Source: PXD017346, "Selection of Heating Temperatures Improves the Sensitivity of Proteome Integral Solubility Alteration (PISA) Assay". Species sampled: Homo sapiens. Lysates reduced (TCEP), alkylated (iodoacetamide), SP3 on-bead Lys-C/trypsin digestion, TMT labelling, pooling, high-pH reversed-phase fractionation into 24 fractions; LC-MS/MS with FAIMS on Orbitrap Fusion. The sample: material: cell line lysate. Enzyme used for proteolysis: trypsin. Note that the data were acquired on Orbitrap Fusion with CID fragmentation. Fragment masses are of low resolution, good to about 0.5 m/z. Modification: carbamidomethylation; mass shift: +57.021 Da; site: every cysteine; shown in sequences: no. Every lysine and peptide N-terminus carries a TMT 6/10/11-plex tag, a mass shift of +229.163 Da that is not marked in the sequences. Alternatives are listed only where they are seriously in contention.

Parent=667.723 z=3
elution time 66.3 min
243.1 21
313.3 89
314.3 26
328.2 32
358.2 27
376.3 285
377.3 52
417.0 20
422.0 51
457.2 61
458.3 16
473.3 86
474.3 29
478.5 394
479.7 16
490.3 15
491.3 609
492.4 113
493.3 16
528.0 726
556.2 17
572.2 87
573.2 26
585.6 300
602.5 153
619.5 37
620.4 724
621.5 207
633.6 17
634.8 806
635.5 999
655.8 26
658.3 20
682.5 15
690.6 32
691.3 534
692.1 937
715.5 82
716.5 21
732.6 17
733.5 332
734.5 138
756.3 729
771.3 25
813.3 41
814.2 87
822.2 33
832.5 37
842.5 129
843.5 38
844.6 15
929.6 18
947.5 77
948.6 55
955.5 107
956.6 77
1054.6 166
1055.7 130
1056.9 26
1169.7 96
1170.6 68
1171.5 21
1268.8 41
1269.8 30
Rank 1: LADELALVDVLEDK (leaning); else LADELALVDVIEDK (doubtful)
What each peak is (first sequence): 376.3 is y1, 377.3 is y1+i, 417.0 is y5^2, 473.3 is y2-H2O, 478.5 is b7^2, 491.3 is y2, 492.4 is y2+i, 528.0 is b8^2, 585.6 is b9^2, 620.4 is y3, 621.5 is y3+i, 634.8 is b10^2, 658.3 is b4, 691.3 is b11^2, 715.5 is y4-H2O, 716.5 is y4-H2O+i, 733.5 is y4, 734.5 is y4+i, 756.3 is b12^2, 771.3 is b5, 832.5 is y5, 842.5 is b6, 843.5 is b6+i, 947.5 is y6, 948.6 is y6+i, 955.5 is b7, 956.6 is b7+i, 1054.6 is b8, 1055.7 is b8+i, 1169.7 is b9, 1170.6 is b9+i, 1268.8 is b10, 1269.8 is b10+i